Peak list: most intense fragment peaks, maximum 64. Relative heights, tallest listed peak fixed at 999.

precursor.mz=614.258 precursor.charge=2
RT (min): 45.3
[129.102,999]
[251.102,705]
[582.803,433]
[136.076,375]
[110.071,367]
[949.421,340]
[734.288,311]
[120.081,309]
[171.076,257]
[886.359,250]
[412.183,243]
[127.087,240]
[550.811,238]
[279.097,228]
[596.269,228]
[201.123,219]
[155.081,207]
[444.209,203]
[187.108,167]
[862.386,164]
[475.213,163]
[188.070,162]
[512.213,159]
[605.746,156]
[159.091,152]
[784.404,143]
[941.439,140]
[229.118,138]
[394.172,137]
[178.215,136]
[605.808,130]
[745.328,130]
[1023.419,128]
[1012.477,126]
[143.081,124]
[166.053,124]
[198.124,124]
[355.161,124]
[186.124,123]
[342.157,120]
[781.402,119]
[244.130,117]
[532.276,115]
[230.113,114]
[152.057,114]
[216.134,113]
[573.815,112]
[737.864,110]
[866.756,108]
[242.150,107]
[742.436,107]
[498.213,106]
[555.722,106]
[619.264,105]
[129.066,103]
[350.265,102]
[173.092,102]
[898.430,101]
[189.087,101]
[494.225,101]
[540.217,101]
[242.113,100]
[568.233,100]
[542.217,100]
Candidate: DYSKDYNHW
Estimated probability: 99%
Modified residues: none
Elemental formula: C56H70N14O18
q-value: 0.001
Taxon: Homo sapiens
Labelled peaks: 110.071 is immonium H, 136.076 is immonium Y, 159.091 is immonium W, 251.102 is a2, 279.097 is b2, 342.157 is y2, 475.213 is y7^2, 494.225 is b4, 512.213 is b8^2, 605.746 is precursor-17^2, 619.264 is y4, 734.288 is y5, 862.386 is y6, 886.359 is b7, 949.421 is y7, 1023.419 is b8

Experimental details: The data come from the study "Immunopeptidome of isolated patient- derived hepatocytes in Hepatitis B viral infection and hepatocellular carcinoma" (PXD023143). The sample comes from Homo sapiens. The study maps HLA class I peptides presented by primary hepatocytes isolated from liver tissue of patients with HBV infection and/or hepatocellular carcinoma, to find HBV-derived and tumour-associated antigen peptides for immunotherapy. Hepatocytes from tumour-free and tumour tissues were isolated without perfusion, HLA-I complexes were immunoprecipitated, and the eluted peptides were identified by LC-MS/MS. Conditions of this sample: extract: HLA-I bound peptides (immunoprecipitation). Take into account that no protease digestion was applied to these peptides. Instrument: Orbitrap Fusion Lumos (fragmentation by HCD).